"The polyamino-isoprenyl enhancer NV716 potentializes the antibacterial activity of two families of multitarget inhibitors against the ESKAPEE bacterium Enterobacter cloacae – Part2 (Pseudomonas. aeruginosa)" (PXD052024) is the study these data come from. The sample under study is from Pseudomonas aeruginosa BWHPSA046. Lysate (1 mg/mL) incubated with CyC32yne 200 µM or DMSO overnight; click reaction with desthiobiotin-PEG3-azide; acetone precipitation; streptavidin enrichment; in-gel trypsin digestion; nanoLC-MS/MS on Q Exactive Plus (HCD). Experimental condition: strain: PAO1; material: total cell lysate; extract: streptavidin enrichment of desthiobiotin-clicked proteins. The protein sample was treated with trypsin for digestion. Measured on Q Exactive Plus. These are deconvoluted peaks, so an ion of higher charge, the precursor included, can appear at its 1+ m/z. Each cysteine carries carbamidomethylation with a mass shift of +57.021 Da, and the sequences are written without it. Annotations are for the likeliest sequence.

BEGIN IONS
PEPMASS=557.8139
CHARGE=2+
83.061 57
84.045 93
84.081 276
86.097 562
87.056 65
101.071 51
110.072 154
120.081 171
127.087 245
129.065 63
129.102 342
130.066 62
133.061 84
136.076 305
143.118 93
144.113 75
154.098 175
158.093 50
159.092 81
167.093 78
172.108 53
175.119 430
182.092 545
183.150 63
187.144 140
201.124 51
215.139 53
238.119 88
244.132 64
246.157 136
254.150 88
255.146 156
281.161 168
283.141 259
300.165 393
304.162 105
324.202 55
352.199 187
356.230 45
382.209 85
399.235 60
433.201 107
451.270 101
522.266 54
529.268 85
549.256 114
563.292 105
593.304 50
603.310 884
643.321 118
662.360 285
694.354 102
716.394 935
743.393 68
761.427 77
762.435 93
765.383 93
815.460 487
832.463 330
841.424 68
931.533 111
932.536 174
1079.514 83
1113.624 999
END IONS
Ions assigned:
175.119	y1 +R
304.162	y2 +E
433.201	y3 +E
603.310	y5 +GL
716.394	y6 +I
815.460	y7 +V
129.065	b2 +AG
300.165	b3 +K[+43.0058]
399.235	b4 +V
158.093	y1-NH3
529.268	y4-NH3
283.141	b3-NH3
382.209	b4-NH3
101.071	a2
84.045	imm E-H2O
86.097	imm L/I
Matches:
1. AGK[+43.0058]VIGLEER (85%)
PTMs: carbamylation on K3
Elemental formula: C47H83N15O16
Calculated monoisotopic mass: 1113.6142 Da
Cleavages seen: 7 of 9
Order taken from the database: A1-G2, G6-L7